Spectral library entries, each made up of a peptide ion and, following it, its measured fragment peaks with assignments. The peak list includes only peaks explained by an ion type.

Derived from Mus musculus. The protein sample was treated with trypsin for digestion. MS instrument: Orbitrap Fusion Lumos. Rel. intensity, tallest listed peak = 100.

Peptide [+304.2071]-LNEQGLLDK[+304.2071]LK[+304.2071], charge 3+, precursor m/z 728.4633
102.055 20 imm. E
305.215 67 tag ion
390.305 24 a1
418.300 48 b1
451.321 100 y1
498.859 46 y3++
532.341 17 b2
564.407 41 y2
661.394 31 b3
789.452 31 b4
846.470 40 b5
931.554 19 a6
959.541 29 b6
1072.649 34 b7
1187.674 46 b8
Assignment confidence: 99%

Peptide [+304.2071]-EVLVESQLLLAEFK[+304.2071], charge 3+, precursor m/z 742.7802
101.071 7 imm. Q
102.056 15 imm. E
198.088 5 internal SQ-H2O
216.099 15 internal SQ
227.177 5 internal LL
229.120 12 internal VE
305.216 5 tag ion
434.263 8 b1
451.321 39 y1
533.329 24 b2
598.393 36 y2
618.412 6 a3
646.413 100 b3
727.440 17 y3
745.480 66 b4
798.465 27 y4
874.518 38 b5
911.562 8 y5
943.552 7 b6-H2O
961.547 7 b6
1071.608 7 b7-H2O
1089.607 9 b7
Assignment confidence: 99%

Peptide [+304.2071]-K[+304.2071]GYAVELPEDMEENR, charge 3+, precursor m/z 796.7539
175.120 51 y1
272.137 12 y2-NH3
289.163 37 y2
305.215 14 tag ion
342.131 19 internal PED
418.207 18 y3
479.306 25 b3++
514.826 32 b4++
564.358 24 b5++
628.881 67 b6++
678.290 100 y5
685.423 22 b7++
793.317 27 y6
922.359 10 y7
1019.414 82 y8
1132.497 32 y9
1261.538 20 y10
1360.614 15 y11
1431.645 18 y12
1651.736 18 y14
Assignment confidence: 99%

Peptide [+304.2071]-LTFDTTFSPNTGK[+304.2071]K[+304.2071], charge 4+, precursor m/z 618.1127
120.081 100 imm. F
157.098 5 internal SP-CO
167.082 9 internal SP-H2O
185.093 7 internal SP
212.104 8 internal PN
263.103 6 internal FD
305.217 12 tag ion
390.306 6 a1
418.303 27 b1
451.323 18 y1
470.828 17 y3++
501.337 10 b2-H2O
519.349 36 b2
521.352 20 y4++
569.863 7 y5-NH3++
578.374 20 y5++
626.899 51 y6++
666.417 20 b3
670.416 13 y7++
743.955 5 y8++
781.445 39 b4
864.487 14 b5-H2O
882.493 13 b5
965.532 22 b6-H2O
983.544 13 b6
Assignment confidence: 99%